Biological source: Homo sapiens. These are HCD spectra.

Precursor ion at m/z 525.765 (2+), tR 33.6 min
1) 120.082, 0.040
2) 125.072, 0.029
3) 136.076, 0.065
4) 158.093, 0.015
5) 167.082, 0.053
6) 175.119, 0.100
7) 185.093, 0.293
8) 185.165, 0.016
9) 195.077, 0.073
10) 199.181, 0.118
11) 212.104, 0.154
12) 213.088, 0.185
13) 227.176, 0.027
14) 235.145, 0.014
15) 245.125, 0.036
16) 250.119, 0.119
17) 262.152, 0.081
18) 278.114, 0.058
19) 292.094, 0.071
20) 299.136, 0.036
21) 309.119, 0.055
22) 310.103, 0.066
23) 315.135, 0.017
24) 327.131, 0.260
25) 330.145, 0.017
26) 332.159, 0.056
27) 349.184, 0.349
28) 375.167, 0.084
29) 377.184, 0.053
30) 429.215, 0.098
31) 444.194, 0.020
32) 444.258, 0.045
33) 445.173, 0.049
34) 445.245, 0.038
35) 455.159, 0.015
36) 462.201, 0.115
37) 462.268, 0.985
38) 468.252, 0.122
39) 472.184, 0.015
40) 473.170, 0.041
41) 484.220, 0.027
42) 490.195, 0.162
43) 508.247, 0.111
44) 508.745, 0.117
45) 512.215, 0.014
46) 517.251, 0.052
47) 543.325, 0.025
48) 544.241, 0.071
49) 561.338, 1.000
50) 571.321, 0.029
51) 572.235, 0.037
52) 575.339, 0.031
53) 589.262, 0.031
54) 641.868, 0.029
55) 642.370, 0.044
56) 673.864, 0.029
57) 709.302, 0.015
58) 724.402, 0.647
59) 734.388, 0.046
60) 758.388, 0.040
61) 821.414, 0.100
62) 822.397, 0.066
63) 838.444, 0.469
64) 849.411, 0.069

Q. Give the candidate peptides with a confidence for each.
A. DPNYVLSSR (confidence 99%)

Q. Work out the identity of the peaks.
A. Y immonium at 136.076, y(1)-NH3 at 158.093, y(1) at 175.119, a(2) at 185.093, b(2)-H2O at 195.077, internal-PN at 212.104, b(2) at 213.088, y(2)-NH3 at 245.125, internal-NY-CO at 250.119, y(2) at 262.152, internal-NY at 278.114, a(3) at 299.136, b(3)-H2O at 309.119, b(3)-NH3 at 310.103, b(3) at 327.131, y(3)-NH3 at 332.159, y(3) at 349.184, internal-PNY at 375.167, internal-NYV at 377.184, y(4)-H2O at 444.258, y(4)-NH3 at 445.245, a(4) at 462.201, y(4) at 462.268, y(8)^2 at 468.252, b(4)-H2O at 472.184, b(4)-NH3 at 473.170, b(4) at 490.195, prec-NH3^2 at 517.251, y(5)-H2O at 543.325, y(5) at 561.338, b(5)-NH3 at 572.235, b(5) at 589.262, y(6) at 724.402, y(7)-NH3 at 821.414, y(7) at 838.444